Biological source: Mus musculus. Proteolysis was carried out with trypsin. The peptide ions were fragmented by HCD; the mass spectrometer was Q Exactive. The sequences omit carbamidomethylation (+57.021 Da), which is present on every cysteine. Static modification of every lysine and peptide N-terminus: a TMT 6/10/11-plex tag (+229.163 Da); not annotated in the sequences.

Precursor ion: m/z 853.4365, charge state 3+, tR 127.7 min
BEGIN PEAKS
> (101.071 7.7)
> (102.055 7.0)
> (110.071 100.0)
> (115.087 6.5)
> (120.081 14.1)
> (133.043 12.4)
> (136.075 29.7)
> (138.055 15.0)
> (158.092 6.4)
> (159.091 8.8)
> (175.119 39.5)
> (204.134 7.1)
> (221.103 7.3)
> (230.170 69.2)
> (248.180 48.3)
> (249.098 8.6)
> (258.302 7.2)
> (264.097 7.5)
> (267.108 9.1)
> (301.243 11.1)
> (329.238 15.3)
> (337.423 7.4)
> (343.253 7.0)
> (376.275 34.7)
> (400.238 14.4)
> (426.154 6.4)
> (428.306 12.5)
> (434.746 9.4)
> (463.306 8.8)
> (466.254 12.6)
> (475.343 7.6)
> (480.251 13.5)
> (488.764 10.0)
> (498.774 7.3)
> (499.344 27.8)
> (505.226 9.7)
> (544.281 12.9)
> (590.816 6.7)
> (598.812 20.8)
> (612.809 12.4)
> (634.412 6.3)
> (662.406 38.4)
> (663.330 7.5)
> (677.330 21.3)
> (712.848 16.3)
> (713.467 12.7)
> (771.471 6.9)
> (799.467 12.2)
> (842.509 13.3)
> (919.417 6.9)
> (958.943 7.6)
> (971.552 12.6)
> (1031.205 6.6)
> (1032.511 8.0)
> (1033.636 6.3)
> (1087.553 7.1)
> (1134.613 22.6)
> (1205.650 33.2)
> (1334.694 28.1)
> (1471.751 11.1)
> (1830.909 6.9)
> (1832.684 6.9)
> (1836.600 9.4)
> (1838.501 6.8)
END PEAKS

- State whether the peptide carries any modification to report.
  The answer is no.

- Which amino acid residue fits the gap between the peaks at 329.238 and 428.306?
  Peak-to-peak difference 99.068; matches valine (V), residue mass 99.068.

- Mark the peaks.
  175.119 y1 +R, 713.467 y7, 842.509 y8 +E, 971.552 y9 +E, 1134.613 y10 +Y, 1205.650 y11 +A, 1334.694 y12 +E, 1471.751 y13 +H, 329.238 b1 +V, 428.306 b2 +V, 499.344 b3 +A, 662.406 b4 +Y, 799.467 b5 +H, 400.238 b5^2, 480.251 b6^2 +C, 1087.553 b7 +Q, 544.281 b7^2, 612.809 b8^2 +H, 677.330 b9^2 +E, 712.848 b10^2 +A, 958.943 b14^2, 158.092 y1-NH3, 301.243 a1, 634.412 a4, 771.471 a5, 249.098 HE-H2O internal, 267.108 HE internal, 426.154 HCQ internal, 101.071 Q immonium, 102.055 E immonium, 110.071 H immonium, 133.043 C(cam) immonium, 136.075 Y immonium, 230.170 intact tag

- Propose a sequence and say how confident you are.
  1. VVAYHCQHEAYEEALAVLAR [0.99]

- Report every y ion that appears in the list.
  y1, y7, y8, y9, y10, y11, y12 and y13.

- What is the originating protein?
  Vacuolar protein sorting-associated protein 18 homolog (Vps18, Q8R307), residues 569 to 588.

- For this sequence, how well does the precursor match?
  The error is -2.9 ppm relative to the theoretical m/z of 853.4390.

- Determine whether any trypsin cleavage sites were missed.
  Count: 0.